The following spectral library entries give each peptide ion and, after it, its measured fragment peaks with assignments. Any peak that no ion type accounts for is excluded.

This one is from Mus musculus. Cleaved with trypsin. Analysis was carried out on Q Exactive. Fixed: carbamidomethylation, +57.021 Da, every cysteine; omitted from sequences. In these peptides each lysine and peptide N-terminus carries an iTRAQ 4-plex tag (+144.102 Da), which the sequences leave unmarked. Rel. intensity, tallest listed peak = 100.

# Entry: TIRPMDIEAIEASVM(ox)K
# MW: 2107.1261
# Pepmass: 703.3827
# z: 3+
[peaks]
> 102.055|9 "imm E"
> 145.108|12 "intact tag"
> 291.215|64 "y1"
> 314.171|7 "int(IEA)"
> 374.252|54 "y2-64"
> 387.188|6 "int(EASV)"
> 429.735|92 "b6^2"
> 438.250|27 "y2"
> 473.321|18 "y3-64"
> 486.277|17 "b7^2"
> 498.316|8 "b3-17"
> 515.343|7 "b3"
> 537.316|9 "y3"
> 550.798|100 "b8^2"
> 560.353|34 "y4-64"
> 586.318|92 "b9^2"
> 624.351|15 "y4"
> 631.390|37 "y5-64"
> 642.860|7 "b10^2"
> 695.389|19 "y5"
> 707.381|11 "b11^2"
> 760.432|33 "y6-64"
> 806.418|5 "y6-18"
> 824.433|17 "y6"
> 841.439|9 "b6-17"
> 858.463|45 "b6"
> 873.518|9 "y7-64"
> 944.559|6 "y8-64"
> 971.548|12 "b7"
> 1072.595|12 "a8"
> 1100.589|48 "b8"
> 1143.632|21 "a9"
> 1171.626|51 "b9"
> 1256.718|10 "a10"
> 1284.715|6 "b10"
$$$$
Probability: 99%